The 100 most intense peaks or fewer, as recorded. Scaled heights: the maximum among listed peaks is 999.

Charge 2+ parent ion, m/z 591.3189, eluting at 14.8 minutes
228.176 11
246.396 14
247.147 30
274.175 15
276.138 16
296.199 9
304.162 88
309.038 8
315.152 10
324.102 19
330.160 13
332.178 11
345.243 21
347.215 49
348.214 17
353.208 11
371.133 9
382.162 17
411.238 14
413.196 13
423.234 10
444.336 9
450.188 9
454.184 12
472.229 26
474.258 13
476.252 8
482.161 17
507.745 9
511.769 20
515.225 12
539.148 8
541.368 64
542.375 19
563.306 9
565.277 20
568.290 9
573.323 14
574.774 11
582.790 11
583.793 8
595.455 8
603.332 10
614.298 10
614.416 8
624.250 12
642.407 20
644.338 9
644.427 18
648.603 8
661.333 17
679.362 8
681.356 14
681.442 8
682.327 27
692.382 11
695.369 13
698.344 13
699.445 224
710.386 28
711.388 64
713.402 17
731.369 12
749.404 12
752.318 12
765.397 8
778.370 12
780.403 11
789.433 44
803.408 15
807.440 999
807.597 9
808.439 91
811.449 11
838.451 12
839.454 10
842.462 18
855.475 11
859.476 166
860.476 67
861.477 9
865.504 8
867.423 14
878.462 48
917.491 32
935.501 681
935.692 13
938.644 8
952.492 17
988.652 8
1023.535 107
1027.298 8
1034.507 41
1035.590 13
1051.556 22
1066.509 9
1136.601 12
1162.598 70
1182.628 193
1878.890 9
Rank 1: FVGAPPQ(deam)LSHK
Assignment confidence: probable
Mods: deamidation on Q7
Chemical formula: C55H84N14O15
Monoisotopic mass: 1180.6241 Da
Intensity explained: 51%
Bonds covered: 6 of 10
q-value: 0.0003
Measured neutral mass: 1180.623 Da
Ions assigned:
mz,ion
247.147,b2+
304.162,b3+
661.333,int(PPQ(deam)LSH)
692.382,y6-H2O+
698.344,b7+
710.386,y6+
789.433,y7-H2O+
807.440,y7+
808.439,y7+ isotope
811.449,b8+
878.462,y8+
917.491,y9-H2O+
935.501,y9+

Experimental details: This one is from Phytophthora nicotianae. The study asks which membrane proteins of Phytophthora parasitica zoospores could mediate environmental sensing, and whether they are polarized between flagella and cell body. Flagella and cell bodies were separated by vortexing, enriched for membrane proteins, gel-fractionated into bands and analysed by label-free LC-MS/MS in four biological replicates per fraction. Sample conditions: material: zoospore flagella membrane fraction; time: zoospore stage; medium: V8 liquid medium, then 2% water agar for 7 days, zoospores released in water; extract: membrane-enriched (Mem-PER), SDS-PAGE gel band in-gel tryptic digest. Cleavage enzyme: trypsin. Acquired on timsTOF Pro.